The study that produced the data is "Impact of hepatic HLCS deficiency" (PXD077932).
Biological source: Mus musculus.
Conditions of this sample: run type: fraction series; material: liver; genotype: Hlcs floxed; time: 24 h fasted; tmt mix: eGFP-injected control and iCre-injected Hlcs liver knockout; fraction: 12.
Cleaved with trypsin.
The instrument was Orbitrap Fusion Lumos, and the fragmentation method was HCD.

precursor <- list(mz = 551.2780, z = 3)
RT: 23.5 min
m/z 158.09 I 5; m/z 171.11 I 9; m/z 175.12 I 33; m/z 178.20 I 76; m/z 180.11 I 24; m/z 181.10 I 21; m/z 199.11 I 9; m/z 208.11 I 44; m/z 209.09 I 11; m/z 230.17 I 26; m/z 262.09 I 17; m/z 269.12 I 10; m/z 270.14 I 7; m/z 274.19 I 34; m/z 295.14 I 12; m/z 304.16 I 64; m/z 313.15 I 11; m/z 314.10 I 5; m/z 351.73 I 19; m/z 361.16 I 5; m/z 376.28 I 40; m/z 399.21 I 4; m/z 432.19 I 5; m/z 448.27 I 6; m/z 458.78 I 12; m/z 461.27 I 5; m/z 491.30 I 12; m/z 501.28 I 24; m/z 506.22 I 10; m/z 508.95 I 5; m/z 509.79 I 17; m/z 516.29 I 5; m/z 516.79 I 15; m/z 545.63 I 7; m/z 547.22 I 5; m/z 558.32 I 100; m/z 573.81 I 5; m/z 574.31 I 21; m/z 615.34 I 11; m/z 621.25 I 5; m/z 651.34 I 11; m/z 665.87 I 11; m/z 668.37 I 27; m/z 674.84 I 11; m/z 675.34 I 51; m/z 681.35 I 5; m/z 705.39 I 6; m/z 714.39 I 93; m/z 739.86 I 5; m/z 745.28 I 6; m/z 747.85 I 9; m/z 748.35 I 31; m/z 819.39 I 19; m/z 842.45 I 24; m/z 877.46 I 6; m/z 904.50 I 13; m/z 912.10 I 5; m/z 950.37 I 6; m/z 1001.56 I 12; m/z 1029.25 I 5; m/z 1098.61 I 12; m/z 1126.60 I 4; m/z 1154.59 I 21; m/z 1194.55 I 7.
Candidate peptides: {"[TMT6plex]-K[TMT6plex]DVDDDSDER": "98%"}
Chemical formula: C61[13C]8H112N16[15N]2O28
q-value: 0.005
Precursor neutral mass: 1650.812 Da
Fragment matches: {"304.16": "y2", "175.12": "y1", "230.17": "intact tag", "351.73": "b2 2+", "458.78": "b4 2+", "674.84": "b8 2+", "506.22": "y4", "950.37": "y8", "516.29": "b5 2+", "621.25": "y5", "573.81": "b6 2+", "158.09": "y1-NH3"}